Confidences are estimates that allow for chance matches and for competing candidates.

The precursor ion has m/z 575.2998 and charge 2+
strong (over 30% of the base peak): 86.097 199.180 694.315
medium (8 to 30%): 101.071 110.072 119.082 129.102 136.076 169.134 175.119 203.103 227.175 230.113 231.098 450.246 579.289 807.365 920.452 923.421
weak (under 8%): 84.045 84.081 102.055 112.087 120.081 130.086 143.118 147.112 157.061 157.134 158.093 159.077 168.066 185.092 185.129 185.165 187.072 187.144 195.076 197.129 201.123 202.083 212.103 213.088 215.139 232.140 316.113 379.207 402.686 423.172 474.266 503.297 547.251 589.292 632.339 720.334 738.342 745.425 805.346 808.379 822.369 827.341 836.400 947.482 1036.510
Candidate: LITQDEAFGR, probability 99%
Modified residues: none
Monoisotopic mass: 1148.5826 Da
Error: +2.1 ppm
Share of listed intensity explained: 60%
Measured neutral mass: 1148.585 Da
Order taken from the database: none
What each peak is: 86.097 -> L/I immonium, 199.180 -> a2, 694.315 -> y6, 923.421 -> y8, 175.119 -> y1, 579.289 -> y5, 227.175 -> b2, 450.246 -> y4, 101.071 -> Q immonium, 230.113 -> int(TQ), 84.045 -> E-18 immonium, 187.144 -> int(IT-28), 197.129 -> int(IT-18), 822.369 -> y7, 215.139 -> int(IT), 102.055 -> E immonium, 232.140 -> y2, 805.346 -> y7-17, 112.087 -> R-17 immonium, 120.081 -> F immonium, 379.207 -> y3, 158.093 -> y1-17, 212.103 -> int(TQ-18), 1036.510 -> y9, 402.686 -> y7-18^2+, 316.113 -> int(DEA)
Apparently also in the isolation window: TEISMDEAVR (2+, m/z 575.77): 231.098 -> b2, 474.266 -> y4, 589.292 -> y5, 720.334 -> y6, 807.365 -> y7, 920.452 -> y8

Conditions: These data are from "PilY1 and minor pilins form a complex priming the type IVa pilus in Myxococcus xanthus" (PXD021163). This one is from Myxococcus xanthus DK 1622. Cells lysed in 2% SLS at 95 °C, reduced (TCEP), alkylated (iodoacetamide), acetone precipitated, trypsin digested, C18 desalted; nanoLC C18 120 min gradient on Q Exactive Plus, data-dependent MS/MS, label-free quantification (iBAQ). Sample details: strain: DK1622 derivative. The proteins had been digested by trypsin.